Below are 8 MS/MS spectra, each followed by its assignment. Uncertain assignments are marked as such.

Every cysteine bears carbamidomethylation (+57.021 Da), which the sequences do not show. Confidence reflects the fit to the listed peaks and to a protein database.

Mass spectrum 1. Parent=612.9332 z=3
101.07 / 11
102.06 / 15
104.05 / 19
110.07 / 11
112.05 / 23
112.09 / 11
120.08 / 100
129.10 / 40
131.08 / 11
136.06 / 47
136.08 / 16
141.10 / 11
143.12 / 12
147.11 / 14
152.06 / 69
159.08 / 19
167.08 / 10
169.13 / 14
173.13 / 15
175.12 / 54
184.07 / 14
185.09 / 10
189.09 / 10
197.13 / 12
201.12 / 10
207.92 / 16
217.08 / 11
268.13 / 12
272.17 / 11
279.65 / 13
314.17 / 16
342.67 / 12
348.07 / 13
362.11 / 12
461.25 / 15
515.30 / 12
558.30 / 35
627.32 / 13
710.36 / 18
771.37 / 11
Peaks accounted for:
120.08	immonium F
175.12	y1
558.30	y5
159.08	b2
104.05	immonium M
314.17	y6-H3PO4 2+
461.25	y4
102.06	immonium E
279.65	y5 2+
627.32	y6-H3PO4
101.07	immonium Q
131.08	a2
112.09	immonium R-NH3
Interpretation: TGFGTLSEMSTS[Phospho]PSAQR 0.80; alternatively anything else 0.20

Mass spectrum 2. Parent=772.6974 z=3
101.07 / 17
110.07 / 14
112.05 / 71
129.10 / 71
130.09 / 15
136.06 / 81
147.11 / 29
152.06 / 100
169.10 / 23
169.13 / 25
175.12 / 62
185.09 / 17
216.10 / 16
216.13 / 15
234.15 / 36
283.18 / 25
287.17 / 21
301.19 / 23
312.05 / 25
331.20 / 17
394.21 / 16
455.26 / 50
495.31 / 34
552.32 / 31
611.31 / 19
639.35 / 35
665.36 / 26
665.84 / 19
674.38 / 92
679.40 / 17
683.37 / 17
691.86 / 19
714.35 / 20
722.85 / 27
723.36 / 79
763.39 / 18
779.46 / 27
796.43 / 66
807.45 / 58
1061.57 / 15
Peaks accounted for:
129.10	y1-H2O
807.45	b8
455.26	y5
639.35	y7
495.31	b5
147.11	y1
779.46	a8
283.18	y3-H2O
301.19	y3
331.20	b7-H2O 2+
101.07	immonium Q
679.40	b7
130.09	y1-NH3
Interpretation: GRLPAPSQPVS[Phospho]QPTT[Phospho]PSPGPGK 0.40; alternatively GRLPAPSQPVS[Phospho]QPT[Phospho]TPSPGPGK 0.25; alternatively GRLPAPSQPVSQPT[Phospho]T[Phospho]PSPGPGK 0.15; alternatively anything else 0.20

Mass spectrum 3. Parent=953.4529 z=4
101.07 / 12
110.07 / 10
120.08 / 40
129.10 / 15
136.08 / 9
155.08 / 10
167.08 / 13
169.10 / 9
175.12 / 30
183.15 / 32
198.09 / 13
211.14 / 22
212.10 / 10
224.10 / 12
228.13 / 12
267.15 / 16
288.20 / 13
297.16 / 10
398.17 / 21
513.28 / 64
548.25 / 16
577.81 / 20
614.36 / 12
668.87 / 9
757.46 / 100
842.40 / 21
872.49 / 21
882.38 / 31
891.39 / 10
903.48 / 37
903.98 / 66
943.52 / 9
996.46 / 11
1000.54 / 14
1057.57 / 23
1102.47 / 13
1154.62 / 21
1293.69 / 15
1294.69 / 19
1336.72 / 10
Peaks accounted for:
757.46	y7
120.08	immonium F
183.15	internal-PI-CO
882.38	b17-H2O 2+
175.12	y1
1057.57	y11
211.14	internal-PI
872.49	y8
398.17	internal-PGGAD
842.40	b17-H3PO4 2+
1154.62	y12
577.81	y12 2+
267.15	a2
1000.54	y10
1102.47	b10-H3PO4
288.20	y2
228.13	internal-VQ
101.07	immonium Q
996.46	b19 2+
212.10	internal-PGG
110.07	immonium H
155.08	internal-PG
891.39	b17 2+
1336.72	y14-H3PO4
668.87	y14-H3PO4 2+
943.52	y9
Interpretation: FFSGHDDGRT[Phospho]PIAAGATPIVQSALS[Phospho]PGGADPTTAVLR 0.35; alternatively FFS[Phospho]GHDDGRTPIAAGATPIVQSALS[Phospho]PGGADPTTAVLR 0.30; alternatively FFSGHDDGRTPIAAGAT[Phospho]PIVQSALS[Phospho]PGGADPTTAVLR 0.25; alternatively anything else 0.10

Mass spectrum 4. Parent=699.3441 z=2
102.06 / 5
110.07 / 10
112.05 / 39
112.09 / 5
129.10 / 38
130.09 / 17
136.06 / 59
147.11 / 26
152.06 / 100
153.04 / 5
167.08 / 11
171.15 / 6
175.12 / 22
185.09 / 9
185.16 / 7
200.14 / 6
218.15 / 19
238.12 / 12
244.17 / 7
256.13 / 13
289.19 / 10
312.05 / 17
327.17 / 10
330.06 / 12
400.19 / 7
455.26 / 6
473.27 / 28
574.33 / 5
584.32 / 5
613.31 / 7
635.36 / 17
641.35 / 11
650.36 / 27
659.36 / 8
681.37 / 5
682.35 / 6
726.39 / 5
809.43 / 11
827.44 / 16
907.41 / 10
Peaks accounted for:
129.10	y1-H2O
473.27	y5
650.36	precursor-H3PO4 2+
147.11	y1
218.15	y2
130.09	y1-NH3
827.44	b8-H3PO4
256.13	internal-PSA
238.12	internal-PSA-H2O
907.41	b8-H2O
289.19	y3
327.17	internal-PSAA
613.31	b6-H3PO4
400.19	b4-H3PO4
200.14	y2-H2O
455.26	y5-H2O
574.33	y6
112.09	immonium R-NH3
726.39	b7-H3PO4
Interpretation: RSSS[Phospho]VNLTPSAAK 0.45; alternatively RSS[Phospho]SVNLTPSAAK 0.30; alternatively RS[Phospho]SSVNLTPSAAK 0.20

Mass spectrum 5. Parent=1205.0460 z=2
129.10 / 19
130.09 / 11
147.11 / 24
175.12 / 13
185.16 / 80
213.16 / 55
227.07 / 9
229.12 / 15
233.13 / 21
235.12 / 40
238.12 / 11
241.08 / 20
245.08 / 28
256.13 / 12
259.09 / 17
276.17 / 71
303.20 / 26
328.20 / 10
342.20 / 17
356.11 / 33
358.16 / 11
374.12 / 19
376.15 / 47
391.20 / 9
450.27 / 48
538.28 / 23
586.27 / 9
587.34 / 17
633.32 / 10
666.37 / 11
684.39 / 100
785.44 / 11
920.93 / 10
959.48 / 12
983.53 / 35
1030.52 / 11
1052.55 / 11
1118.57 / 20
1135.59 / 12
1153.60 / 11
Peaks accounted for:
684.39	y6
185.16	a2
213.16	b2
450.27	y4
235.12	internal-PH
983.53	y9
356.11	internal-EED-H2O
245.08	internal-ED
303.20	y3
147.11	y1
538.28	internal-PHFGV
241.08	internal-EE-H2O
129.10	y1-H2O
374.12	internal-EED
259.09	internal-EE
587.34	y5
342.20	b3
229.12	internal-VE
130.09	y1-NH3
358.16	internal-VEE
1052.55	y10-H3PO4
1153.60	y11-H3PO4
785.44	y7
920.93	y17-H3PO4 2+
586.27	b5
227.07	internal-ED-H2O
Interpretation: LVEEDENDTITS[Phospho]PTTPHFGVK 0.95

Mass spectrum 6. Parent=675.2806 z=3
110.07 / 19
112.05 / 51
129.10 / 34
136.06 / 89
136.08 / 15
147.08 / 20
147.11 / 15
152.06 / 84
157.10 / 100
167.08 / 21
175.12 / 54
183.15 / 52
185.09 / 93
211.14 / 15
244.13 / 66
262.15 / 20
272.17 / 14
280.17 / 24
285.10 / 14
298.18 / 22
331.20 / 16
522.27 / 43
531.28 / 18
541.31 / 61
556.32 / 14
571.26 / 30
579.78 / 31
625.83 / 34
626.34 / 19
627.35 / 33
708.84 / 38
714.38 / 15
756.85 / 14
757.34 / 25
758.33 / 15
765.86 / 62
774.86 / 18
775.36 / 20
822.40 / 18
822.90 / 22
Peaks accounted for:
157.10	a2
185.09	b2
541.31	y5-H3PO4
175.12	y1
571.26	y10-H3PO4 2+
280.17	b3-H2O
298.18	b3
167.08	b2-H2O
262.15	y2
136.08	immonium Y
Interpretation: SPINGSGGDGGYRS[Phospho]PS[Phospho]LSR 0.45; alternatively S[Phospho]PINGSGGDGGYRSPS[Phospho]LSR 0.25; alternatively SPINGS[Phospho]GGDGGYRSPS[Phospho]LSR 0.10; alternatively anything else 0.20

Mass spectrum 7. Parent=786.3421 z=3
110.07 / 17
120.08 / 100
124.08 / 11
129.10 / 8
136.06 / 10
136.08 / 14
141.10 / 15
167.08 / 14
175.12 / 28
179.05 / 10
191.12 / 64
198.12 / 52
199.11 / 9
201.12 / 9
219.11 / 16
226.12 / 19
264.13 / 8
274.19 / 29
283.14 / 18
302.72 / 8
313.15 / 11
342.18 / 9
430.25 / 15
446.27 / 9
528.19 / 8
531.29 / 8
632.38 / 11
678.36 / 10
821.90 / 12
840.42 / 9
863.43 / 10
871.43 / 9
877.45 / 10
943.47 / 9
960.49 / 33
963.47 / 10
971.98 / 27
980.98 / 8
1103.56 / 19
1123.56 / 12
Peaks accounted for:
120.08	immonium F
191.12	a2
175.12	y1
1103.56	y10
219.11	b2
632.38	y6
877.45	y8
446.27	y4
Interpretation: AFGGS[Phospho]VSSGSRT[Phospho]PENMSVASLR 0.10; alternatively AFGGS[Phospho]VS[Phospho]SGSRTPENMSVASLR 0.10; alternatively AFGGSVS[Phospho]SGSRT[Phospho]PENMSVASLR 0.10; alternatively AFGGS[Phospho]VSS[Phospho]GSRTPENMSVASLR 0.10; alternatively anything else 0.60

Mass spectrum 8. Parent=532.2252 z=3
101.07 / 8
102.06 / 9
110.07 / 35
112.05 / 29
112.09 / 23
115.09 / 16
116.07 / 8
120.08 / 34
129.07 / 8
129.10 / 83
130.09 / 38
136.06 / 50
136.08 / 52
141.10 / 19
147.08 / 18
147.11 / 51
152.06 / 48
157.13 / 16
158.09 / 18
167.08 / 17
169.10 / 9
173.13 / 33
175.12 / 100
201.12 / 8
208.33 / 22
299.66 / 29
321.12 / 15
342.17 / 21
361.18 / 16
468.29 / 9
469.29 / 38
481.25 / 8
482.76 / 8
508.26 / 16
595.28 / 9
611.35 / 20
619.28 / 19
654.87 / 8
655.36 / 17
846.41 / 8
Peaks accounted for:
175.12	y1
136.08	immonium Y
120.08	immonium F
112.09	immonium R-NH3
158.09	y1-NH3
508.26	y4
361.18	y3
595.28	y5
481.25	b5-H2O
Interpretation: RGPSTY[Phospho]GGGSSFADR 0.30; alternatively RGPSTYGGGS[Phospho]SFADR 0.25; alternatively RGPS[Phospho]TYGGGSSFADR 0.20; alternatively RGPST[Phospho]YGGGSSFADR 0.15

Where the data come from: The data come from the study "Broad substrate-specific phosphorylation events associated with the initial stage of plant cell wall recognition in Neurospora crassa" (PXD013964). Taxonomy: Neurospora crassa. Experimental condition: strain: FGSC 2489; genotype: wild type; medium: Vogel's salts, pre-grown on 2% sucrose; treatment: D-xylose; dose: 2 mM; time: 2 minute; extract: IMAC phosphopeptide enrichment. The digesting enzyme was trypsin. Instrument | Q Exactive.